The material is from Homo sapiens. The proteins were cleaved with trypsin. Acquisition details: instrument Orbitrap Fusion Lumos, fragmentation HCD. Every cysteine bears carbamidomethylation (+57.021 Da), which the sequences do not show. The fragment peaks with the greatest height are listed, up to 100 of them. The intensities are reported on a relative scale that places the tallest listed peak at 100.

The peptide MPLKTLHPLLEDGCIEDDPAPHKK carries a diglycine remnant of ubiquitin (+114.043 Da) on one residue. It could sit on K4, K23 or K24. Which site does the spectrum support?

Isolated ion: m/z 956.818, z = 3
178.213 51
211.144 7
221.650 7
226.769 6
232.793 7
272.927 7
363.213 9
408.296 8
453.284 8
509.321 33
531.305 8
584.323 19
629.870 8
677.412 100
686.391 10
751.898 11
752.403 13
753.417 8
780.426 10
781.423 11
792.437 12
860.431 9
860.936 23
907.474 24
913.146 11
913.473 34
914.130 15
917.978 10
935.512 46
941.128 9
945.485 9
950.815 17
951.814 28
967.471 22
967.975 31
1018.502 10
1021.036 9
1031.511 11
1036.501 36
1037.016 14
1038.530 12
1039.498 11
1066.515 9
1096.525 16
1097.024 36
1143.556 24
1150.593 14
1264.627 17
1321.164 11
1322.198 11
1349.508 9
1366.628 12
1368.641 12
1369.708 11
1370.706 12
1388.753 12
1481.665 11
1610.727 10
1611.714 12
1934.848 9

The site turns out to be K4: MPLK[+114.0429]TLHPLLEDGCIEDDPAPHKK. y6 at 677.412, b7 at 935.512 and y9 at 1036.501: consistent with K4, not with K23. The ions y6 at 677.412, b7 at 935.512 and y9 at 1036.501 fit K4 and not K24.

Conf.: almost certain, 99%
Identified fragments: 211.144 internal-PL, 363.213 internal-PHK, 453.284 internal-PLK[+114.0429], 509.321 y4, 531.305 internal-PAPHK, 584.323 b4, 629.870 b10^2+, 677.412 y6, 751.898 b12^2+, 752.403 b12^2+ 13C, 780.426 b13^2+, 781.423 b6-NH3, 792.437 y7, 860.431 b14^2+, 907.474 y8, 935.512 b7, 950.815 prec-H2O^3+, 967.471 y17^2+, 967.975 y17^2+ 13C, 1018.502 y9-H2O, 1036.501 y9, 1096.525 b18^2+, 1097.024 b18^2+ 13C, 1366.628 y12, 1481.665 y13, 1610.727 y14